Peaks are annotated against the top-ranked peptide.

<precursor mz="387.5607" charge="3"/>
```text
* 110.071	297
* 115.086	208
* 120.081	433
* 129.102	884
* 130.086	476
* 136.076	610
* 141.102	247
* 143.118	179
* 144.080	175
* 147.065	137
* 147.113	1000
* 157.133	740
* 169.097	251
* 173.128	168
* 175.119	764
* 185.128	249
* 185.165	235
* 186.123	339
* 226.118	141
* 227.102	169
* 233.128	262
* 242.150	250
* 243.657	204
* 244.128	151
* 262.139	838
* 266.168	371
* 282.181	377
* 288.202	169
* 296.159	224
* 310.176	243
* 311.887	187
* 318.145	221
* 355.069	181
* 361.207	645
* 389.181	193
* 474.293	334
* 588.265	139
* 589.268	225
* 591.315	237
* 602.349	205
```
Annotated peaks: 147.113 y1 +K; 262.139 y2 +D; 361.207 y3 +V; 474.293 y4 +L; 602.349 y6 +GA; 129.102 y1-H2O; 130.086 y1-NH3; 244.128 y2-H2O; 282.181 b2-NH3; 141.102 b2-H2O(2+); 242.150 int. GAL; 318.145 int. PYG; 389.181 int. PYGA; 136.076 immonium Y
Interpretation: LK[+57.0215]PYGALVDK, probability 65%
Observed mass: 1159.660 Da

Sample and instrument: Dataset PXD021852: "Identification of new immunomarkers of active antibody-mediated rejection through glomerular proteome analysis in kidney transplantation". The analysed material came from Homo sapiens. The sample: material: laser-microdissected glomeruli from FFPE kidney allograft biopsy. The proteins had been digested by trypsin. MS instrument: Orbitrap Fusion Lumos.